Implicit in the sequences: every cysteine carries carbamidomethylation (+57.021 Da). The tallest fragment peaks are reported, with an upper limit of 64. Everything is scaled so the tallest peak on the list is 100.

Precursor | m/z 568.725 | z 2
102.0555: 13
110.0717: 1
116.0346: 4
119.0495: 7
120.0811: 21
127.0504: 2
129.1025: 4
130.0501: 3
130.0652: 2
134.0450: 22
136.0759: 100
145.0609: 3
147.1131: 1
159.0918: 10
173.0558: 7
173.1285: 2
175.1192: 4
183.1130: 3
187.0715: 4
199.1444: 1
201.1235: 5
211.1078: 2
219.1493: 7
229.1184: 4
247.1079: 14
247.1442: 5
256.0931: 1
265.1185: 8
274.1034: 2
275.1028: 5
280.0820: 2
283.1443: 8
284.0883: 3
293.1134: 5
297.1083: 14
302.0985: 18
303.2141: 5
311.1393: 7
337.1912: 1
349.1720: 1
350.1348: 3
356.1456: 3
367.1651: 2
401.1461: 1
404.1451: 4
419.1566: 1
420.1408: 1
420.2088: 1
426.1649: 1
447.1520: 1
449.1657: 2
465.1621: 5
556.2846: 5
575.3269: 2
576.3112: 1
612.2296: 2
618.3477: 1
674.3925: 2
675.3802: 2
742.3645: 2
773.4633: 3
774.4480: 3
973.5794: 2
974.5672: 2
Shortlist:
#1 DGEYFVEYD, probability 99%
PTMs: none
Monoisotopic mass: 1135.4346 Da
Cleavages seen: 6 of 8
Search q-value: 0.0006
Observed mass: 1135.435 Da
Residues the ladder does not order: D1-G2, V6-E7
Annotated peaks:
102.06,immonium E
116.03,y1-H2O
120.08,immonium F
134.05,y1
136.08,immonium Y
145.06,a2
173.06,b2
187.07,internal GE
201.12,internal VE-CO
211.11,internal VE-H2O
219.15,internal FV-CO
229.12,internal VE
247.14,internal FV
265.12,internal EY-CO
274.10,a3
275.10,internal EY-H2O
283.14,internal YF-CO
284.09,b3-H2O
293.11,internal EY
297.11,y2
302.10,b3
311.14,internal YF
350.13,internal GEY
447.15,b4-H2O
465.16,b4
612.23,b5

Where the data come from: organism=Rattus norvegicus. Proteins were proteolysed with trypsin.